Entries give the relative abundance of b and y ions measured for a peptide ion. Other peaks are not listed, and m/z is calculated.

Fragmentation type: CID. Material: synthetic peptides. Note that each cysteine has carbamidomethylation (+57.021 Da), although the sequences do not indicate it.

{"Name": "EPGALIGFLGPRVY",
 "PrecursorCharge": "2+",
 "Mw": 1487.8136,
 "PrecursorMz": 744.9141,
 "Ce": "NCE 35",
 "peakList": {"468.245": [17, "b(5)"], "534.303": [58, "y(4)"], "581.329": [42, "b(6)"], "591.325": [100, "y(5)"], "638.351": [8, "b(7)"], "654.377": [33, "b(13)(2+)"], "704.409": [33, "y(6)"], "785.419": [17, "b(8)"], "851.477": [17, "y(7)"], "898.503": [67, "b(9)"], "908.499": [100, "y(8)"], "955.525": [50, "b(10)"], "1021.583": [42, "y(9)"]}}

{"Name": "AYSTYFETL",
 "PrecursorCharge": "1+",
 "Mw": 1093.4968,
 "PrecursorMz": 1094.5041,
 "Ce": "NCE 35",
 "peakList": {"423.187": [5, "b(4)"], "509.261": [9, "y(4)"], "586.251": [20, "b(5)"], "672.324": [10, "y(5)"], "733.319": [29, "b(6)"], "773.372": [21, "y(6)"], "860.404": [23, "y(7)"], "862.362": [79, "b(7)"], "963.409": [100, "b(8)"], "1023.467": [2, "y(8)"]}}

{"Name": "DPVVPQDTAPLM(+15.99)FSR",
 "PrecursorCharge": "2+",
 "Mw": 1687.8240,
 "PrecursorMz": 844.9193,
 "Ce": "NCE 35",
 "peakList": {"312.155": [14, "b(3)"], "411.224": [24, "b(4)"], "639.811": [38, "y(11)(2+)"], "689.345": [11, "y(12)(2+)"], "751.362": [1, "b(7)"], "766.392": [12, "y(6)"], "787.406": [2, "y(14)(2+)"], "837.429": [2, "y(7)"], "923.447": [7, "b(9)"], "938.476": [4, "y(8)"], "1053.503": [3, "y(9)"], "1181.562": [1, "y(10)"], "1278.615": [100, "y(11)"], "1280.619": [2, "b(12)"], "1377.683": [4, "y(12)"]}}

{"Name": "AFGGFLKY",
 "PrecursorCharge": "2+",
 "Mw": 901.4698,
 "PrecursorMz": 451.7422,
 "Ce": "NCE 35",
 "peakList": {"182.081": [26, "y(1)"], "219.113": [30, "b(2)"], "276.134": [4, "b(3)"], "310.176": [11, "y(2)"], "333.156": [3, "b(4)"], "361.205": [6, "b(7)(2+)"], "416.224": [6, "y(7)(2+)"], "423.260": [15, "y(3)"], "480.224": [6, "b(5)"], "570.329": [4, "y(4)"], "593.308": [18, "b(6)"], "627.350": [7, "y(5)"], "684.372": [100, "y(6)"], "721.403": [46, "b(7)"], "831.440": [2, "y(7)"]}}